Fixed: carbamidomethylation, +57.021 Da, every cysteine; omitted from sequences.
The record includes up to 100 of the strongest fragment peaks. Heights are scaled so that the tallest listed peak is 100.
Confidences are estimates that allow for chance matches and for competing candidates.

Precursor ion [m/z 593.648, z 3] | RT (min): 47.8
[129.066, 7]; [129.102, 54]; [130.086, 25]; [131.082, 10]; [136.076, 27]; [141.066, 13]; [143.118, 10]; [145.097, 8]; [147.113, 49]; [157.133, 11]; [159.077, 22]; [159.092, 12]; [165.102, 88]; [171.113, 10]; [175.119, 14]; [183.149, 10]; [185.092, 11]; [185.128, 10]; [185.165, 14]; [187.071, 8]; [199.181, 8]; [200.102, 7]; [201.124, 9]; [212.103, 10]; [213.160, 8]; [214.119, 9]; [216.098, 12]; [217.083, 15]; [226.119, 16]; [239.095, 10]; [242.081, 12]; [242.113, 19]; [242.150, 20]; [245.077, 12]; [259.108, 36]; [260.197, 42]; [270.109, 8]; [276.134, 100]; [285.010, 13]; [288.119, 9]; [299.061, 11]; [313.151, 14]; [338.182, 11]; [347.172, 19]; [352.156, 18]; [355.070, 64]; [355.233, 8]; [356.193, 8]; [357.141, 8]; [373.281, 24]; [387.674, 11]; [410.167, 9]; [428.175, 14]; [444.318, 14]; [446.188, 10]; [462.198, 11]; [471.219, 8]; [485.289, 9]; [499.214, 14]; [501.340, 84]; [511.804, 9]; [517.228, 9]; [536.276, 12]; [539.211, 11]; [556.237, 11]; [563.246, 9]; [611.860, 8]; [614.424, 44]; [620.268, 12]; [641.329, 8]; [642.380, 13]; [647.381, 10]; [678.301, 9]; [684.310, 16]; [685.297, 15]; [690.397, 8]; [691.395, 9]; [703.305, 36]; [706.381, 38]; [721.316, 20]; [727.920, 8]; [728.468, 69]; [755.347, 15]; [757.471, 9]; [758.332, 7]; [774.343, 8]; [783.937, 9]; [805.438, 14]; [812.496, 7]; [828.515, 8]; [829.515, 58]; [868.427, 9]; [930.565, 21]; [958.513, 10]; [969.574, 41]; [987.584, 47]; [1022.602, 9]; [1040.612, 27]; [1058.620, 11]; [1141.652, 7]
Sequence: FQADTGTAGTTNLGALLK
Reliability: 0.99
Mods: none | Molecular formula: C77H127N21O27 | Monoisotopic mass: 1777.9210 Da | Intensity explained: 58% | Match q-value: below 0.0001 | Protein: 30S ribosomal protein S1 (rpsA, Q0KDH6) | Taxon: Cupriavidus necator | Measured neutral mass: 1777.922 Da
Peak identities: 147.113 y1+ +K, 260.197 y2+ +L, 373.281 y3+ +L, 444.318 y4+ +A, 501.340 y5+ +G, 614.424 y6+ +L, 728.468 y7+ +N, 829.515 y8+ +T, 930.565 y9+ +T, 987.584 y10+ +G, 1058.620 y11+ +A, 276.134 b2+ +FQ, 347.172 b3+ +A, 462.198 b4+ +D, 563.246 b5+ +T, 620.268 b6+ +G, 721.316 b7+ +T, 129.102 y1-H2O+, 130.086 y1-NH3+, 812.496 y8-NH3+, 969.574 y10-H2O+, 485.289 y10-H2O++, 1040.612 y11-H2O+, 1141.652 y12-H2O+, 259.108 b2-NH3+, 703.305 b7-H2O+, 774.343 b8-H2O+, 129.066 internal-AG, 131.082 internal-TG-CO, 141.066 internal-TG-H2O, 143.118 internal-LG-CO, 157.133 internal-AL-CO, 159.077 internal-TG, 171.113 internal-LG, 185.128 internal-AL, 187.071 internal-AD, 200.102 internal-QA, 216.098 internal-TN, 217.083 internal-DT, 242.150 internal-LGA, 270.109 internal-ADT-H2O, 288.119 internal-ADT, 355.233 internal-LGAL, 356.193 internal-NLGA

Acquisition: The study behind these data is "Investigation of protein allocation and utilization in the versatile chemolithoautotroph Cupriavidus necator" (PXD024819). The biological source of the sample is Cupriavidus necator H16. Sample conditions: strain: H16 (DSM 428); genome: GCA_000009285.2; material: whole cells; setting: chemostat steady state; medium: minimal medium, ammonium limitation (fructose carbon source); dilution rate: 0.20 per hour. Enzyme: trypsin. Mass spectrometer: Q Exactive HF. Fragmentation method: HCD.